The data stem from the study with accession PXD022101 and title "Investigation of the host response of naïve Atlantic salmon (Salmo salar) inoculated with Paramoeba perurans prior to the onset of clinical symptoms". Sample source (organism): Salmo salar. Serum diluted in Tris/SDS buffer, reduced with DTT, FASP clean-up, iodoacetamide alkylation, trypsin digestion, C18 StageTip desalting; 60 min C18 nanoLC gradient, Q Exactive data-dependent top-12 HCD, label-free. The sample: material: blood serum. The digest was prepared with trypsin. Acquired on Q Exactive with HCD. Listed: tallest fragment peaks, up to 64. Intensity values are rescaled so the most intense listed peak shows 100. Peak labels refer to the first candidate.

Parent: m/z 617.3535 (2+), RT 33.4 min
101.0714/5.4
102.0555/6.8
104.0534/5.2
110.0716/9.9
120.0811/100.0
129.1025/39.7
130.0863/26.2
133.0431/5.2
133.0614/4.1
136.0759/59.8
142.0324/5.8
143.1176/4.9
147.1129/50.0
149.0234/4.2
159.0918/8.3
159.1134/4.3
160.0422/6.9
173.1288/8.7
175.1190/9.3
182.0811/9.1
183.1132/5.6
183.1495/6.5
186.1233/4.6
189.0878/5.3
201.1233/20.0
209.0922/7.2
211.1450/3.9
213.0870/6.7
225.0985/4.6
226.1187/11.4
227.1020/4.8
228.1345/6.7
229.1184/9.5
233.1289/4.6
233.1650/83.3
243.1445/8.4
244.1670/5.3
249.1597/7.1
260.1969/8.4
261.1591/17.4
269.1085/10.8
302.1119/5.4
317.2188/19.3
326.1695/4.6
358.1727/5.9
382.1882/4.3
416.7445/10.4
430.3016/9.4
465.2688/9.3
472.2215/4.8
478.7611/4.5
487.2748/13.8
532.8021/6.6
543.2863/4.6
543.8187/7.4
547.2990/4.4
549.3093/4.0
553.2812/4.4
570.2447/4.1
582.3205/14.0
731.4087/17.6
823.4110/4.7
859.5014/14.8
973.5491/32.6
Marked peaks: immonium F 120.08; y1-H2O 129.10; y1-NH3 130.09; y1 147.11; immonium W 159.09; int(IN) 228.13; a2 233.17; int(NK) 243.14; y2 260.20; b2 261.16; int(DW) 302.11; y3 317.22; b3-NH3 358.17; y4 430.30; int(DWIG) 472.22; y8++ 487.27; y9++ 543.82; y6 731.41; y7 859.50; y8 973.55
Likeliest peptide: FINKDWIGIK - 0.99
Mods: none
Formula: C60H92N14O14
Theoretical neutral mass: 1232.6917 Da
Share of listed intensity explained: 58%
Cleavages seen: 8 of 9
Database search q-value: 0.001
Source protein: Vitronectin (LOC106581031, A0A1S3NSE7)
Order not shown by the fragments: D5-W6